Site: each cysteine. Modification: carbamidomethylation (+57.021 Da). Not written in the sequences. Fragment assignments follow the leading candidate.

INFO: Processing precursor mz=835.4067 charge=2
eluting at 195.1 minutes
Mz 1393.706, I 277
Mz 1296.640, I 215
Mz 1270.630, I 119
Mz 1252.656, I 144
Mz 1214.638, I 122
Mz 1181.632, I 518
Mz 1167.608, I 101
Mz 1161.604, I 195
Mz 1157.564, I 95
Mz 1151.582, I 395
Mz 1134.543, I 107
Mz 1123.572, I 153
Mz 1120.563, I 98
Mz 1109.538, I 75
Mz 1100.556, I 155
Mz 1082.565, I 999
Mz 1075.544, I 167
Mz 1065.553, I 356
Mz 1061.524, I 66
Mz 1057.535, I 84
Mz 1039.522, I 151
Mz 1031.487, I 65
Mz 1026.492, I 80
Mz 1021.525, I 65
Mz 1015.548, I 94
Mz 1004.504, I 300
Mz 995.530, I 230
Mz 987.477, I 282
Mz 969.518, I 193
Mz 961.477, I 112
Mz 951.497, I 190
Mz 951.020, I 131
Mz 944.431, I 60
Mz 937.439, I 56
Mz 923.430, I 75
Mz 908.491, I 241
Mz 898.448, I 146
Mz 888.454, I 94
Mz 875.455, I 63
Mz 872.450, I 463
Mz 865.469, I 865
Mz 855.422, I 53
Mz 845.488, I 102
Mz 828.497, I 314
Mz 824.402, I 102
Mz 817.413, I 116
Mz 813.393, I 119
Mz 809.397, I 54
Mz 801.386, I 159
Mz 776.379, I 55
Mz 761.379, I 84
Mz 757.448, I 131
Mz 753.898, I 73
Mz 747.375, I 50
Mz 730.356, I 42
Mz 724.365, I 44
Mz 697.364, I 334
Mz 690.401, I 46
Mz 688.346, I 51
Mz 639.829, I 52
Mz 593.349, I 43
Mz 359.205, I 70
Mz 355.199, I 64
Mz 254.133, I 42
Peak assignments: y3 = 359.21 | y6 = 690.40 | y8 = 908.49 | y9 = 995.53 | y10 = 1082.57 | y11 = 1181.63 | y12 = 1252.66 | y10-17 = 1065.55
Putative peptide: GACEAVSSAFAFLPSR, 0.90
Mods: only the fixed ones; Cleavages seen: 7 of 15; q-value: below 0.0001; Order not fixed by the main ion series: G1-E4, A9-F10, A11-L13, P14-R16

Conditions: Species listed for the study: Homo sapiens and Toxoplasma gondii RH. Sample details: strain: RH AP2XII-1 mAID / AP2XI-2 mAID; material: infected human foreskin fibroblast cells; genotype: AP2XII-1 and AP2XI-2 conditional double knockdown (auxin-inducible degron); treatment: indole-3-acetic acid (AP2 depletion); time: 48 h; medium: DMEM with 10% fetal bovine serum. Proteolysis: trypsin. The mass spectrometer used for acquisition was Q Exactive HF.